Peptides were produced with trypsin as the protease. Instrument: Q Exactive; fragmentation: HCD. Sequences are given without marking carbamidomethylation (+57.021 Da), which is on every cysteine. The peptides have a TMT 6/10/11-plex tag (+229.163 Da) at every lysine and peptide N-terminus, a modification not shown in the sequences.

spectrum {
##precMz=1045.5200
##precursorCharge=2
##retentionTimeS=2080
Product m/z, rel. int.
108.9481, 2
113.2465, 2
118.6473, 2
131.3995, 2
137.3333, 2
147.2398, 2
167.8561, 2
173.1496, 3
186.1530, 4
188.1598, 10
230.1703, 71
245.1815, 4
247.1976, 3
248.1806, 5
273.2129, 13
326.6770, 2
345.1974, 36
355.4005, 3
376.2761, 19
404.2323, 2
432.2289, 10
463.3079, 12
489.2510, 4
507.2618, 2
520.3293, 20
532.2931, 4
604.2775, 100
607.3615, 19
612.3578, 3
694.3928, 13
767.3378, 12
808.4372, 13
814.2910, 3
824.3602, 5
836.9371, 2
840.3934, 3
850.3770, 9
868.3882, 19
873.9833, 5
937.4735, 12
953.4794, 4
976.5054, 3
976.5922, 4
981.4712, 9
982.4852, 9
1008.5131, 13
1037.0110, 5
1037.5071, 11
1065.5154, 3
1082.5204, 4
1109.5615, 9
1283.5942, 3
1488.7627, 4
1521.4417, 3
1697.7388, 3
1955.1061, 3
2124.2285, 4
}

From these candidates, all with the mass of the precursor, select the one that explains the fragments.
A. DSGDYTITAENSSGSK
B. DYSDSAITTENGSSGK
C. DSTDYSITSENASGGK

Answer: A, DSGDYTITAENSSGSK.

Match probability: 0.99
Ions assigned: 230.1703: tag ion, 345.1974: b(1), 376.2761: y(1), 404.2323: a(2), 432.2289: b(2), 463.3079: y(2), 489.2510: b(3), 520.3293: y(3), 604.2775: b(4), 607.3615: y(4), 694.3928: y(5), 767.3378: b(5), 808.4372: y(6), 840.3934: a(6), 850.3770: b(6)-H2O, 868.3882: b(6), 937.4735: y(7), 953.4794: a(7), 981.4712: b(7), 1008.5131: y(8), 1037.0110: precursor-NH3²⁺, 1037.5071: precursor-NH3²⁺+i, 1082.5204: b(8), 1109.5615: y(9), 1697.7388: b(15)-NH3